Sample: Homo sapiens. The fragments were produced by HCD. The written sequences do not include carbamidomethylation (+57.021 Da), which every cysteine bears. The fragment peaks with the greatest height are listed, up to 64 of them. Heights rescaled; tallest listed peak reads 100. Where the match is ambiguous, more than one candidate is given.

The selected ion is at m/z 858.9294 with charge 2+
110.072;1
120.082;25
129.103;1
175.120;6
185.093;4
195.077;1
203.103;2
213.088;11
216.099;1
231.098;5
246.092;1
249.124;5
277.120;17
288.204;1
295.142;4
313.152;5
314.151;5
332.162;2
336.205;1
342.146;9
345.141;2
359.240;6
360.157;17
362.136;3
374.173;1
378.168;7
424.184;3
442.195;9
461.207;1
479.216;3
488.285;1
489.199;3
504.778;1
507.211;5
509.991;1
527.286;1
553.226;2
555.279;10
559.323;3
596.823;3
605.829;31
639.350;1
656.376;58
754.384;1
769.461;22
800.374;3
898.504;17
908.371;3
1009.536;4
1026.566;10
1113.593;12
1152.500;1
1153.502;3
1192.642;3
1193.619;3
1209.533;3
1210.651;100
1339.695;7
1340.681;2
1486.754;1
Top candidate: ETFEPSQELPAEALR
Confidence: 99%
Modifications: none; Formula: C75H117N19O27; Cleavages seen: 13 of 14; Neutral mass: 1715.844 Da; Order taken from the database: E1-T2
Peak labels:
110.072;1 ?
120.082;25 F immonium
129.103;1 ?
175.120;6 y1
185.093;4 int PS
195.077;1 ?
203.103;2 a2
213.088;11 b2-18
216.099;1 int SQ
231.098;5 b2
246.092;1 ?
249.124;5 int TF
277.120;17 int FE
288.204;1 y2
295.142;4 int PSQ-18
313.152;5 int PSQ
314.151;5 ?
332.162;2 ?
336.205;1 ?
342.146;9 ?
345.141;2 int SQE
359.240;6 y3
360.157;17 b3-18
362.136;3 ?
374.173;1 int FEP
378.168;7 b3
424.184;3 ?
442.195;9 int EPSQ
461.207;1 int FEPS
479.216;3 a4
488.285;1 y4
489.199;3 b4-18
504.778;1 y9-18(2+)
507.211;5 b4
509.991;1 ?
527.286;1 ?
553.226;2 ?
555.279;10 int PSQEL
559.323;3 y5
596.823;3 y11-18(2+)
605.829;31 y11(2+)
639.350;1 y6-17
656.376;58 y6
754.384;1 ?
769.461;22 y7
800.374;3 ?
898.504;17 y8
908.371;3 ?
1009.536;4 y9-17
1026.566;10 y9
1113.593;12 y10
1152.500;1 ?
1153.502;3 ?
1192.642;3 y11-18
1193.619;3 y11-17
1209.533;3 ?
1210.651;100 y11
1339.695;7 y12
1340.681;2 ?
1486.754;1 y13